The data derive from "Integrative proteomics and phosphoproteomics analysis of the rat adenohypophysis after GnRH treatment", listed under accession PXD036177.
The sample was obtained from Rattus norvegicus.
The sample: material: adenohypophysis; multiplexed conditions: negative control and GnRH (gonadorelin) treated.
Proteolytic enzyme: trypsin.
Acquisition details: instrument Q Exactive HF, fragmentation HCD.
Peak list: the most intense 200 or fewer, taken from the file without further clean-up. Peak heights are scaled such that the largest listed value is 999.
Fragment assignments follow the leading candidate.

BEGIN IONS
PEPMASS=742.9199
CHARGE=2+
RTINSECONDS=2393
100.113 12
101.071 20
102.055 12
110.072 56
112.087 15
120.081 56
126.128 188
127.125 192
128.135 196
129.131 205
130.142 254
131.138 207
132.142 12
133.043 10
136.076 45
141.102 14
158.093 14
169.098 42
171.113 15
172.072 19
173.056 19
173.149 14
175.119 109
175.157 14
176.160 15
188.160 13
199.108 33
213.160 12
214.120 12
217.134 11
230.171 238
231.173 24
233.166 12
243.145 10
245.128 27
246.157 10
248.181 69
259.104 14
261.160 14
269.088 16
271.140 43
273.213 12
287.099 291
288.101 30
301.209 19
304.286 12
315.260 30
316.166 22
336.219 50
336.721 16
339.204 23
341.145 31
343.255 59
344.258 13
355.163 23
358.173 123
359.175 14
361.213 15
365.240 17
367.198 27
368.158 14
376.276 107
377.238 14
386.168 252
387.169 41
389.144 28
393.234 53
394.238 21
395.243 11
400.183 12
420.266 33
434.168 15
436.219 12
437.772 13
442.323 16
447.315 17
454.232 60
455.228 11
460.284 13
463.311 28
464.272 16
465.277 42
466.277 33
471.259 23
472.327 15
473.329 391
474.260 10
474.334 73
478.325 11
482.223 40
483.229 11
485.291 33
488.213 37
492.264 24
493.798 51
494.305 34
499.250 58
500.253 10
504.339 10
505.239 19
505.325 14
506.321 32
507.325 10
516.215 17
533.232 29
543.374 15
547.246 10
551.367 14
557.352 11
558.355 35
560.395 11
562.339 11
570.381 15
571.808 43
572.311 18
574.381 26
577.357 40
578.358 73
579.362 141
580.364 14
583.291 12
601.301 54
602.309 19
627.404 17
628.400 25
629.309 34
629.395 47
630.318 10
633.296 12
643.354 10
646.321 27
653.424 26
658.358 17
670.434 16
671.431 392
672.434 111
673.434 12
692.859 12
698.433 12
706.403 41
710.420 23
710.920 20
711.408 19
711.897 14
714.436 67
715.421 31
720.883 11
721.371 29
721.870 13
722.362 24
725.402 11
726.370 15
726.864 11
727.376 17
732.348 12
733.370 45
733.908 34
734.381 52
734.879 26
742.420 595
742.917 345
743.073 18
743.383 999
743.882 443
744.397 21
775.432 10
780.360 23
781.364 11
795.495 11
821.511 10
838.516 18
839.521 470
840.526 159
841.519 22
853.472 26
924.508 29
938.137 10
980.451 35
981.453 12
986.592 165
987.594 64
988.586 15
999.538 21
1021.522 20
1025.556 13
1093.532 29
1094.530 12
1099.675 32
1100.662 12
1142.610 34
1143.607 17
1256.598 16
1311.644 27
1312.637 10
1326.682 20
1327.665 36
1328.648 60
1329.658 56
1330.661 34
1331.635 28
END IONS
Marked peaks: 120.081 immonium F, 126.128 reporter ion, 127.125 reporter ion, 128.135 reporter ion, 129.131 reporter ion, 130.142 reporter ion, 131.138 reporter ion, 132.142 reporter ion isotope, 141.102 internal PA-CO, 169.098 internal PA, 171.113 internal PT-CO, 172.072 internal GN, 173.056 b2, 199.108 internal PT, 213.160 internal VI, 214.120 internal NV, 217.134 internal FP-CO, 230.171 tag ion, 231.173 tag ion isotope, 233.166 internal IF-CO, 245.128 internal FP, 259.104 a3, 261.160 internal IF, 269.088 b3-H2O, 271.140 internal GNV, 287.099 b3, 288.101 b3 isotope, 316.166 internal FPA, 358.173 a4, 359.175 a4 isotope, 367.198 internal PAPT, 368.158 b4-H2O, 376.276 y1, 386.168 b4, 387.169 b4 isotope, 420.266 y6++, 471.259 a5, 473.329 y2, 474.334 y2 isotope, 482.223 b5-NH3, 483.229 b5-NH3 isotope, 493.798 y7++, 499.250 b5, 500.253 b5 isotope, 557.352 y3-NH3, 574.381 y3, 646.321 b6, 653.424 y4-H2O, 671.431 y4, 672.434 y4 isotope, 673.434 y4 2nd isotope, 742.917 parent++, 821.511 y6-H2O, 839.521 y6, 840.526 y6 isotope, 986.592 y7, 987.594 y7 isotope, 1099.675 y8
Best hit: DGNVIFPAPTPK[+229.1629]
P(correct): 99%
Modified residues: a TMT 6/10/11-plex tag on K12
Elemental formula: C66[13C]4H110N15[15N]O19
Intensity explained: 49%
Backbone bonds with an ion: 9 of 11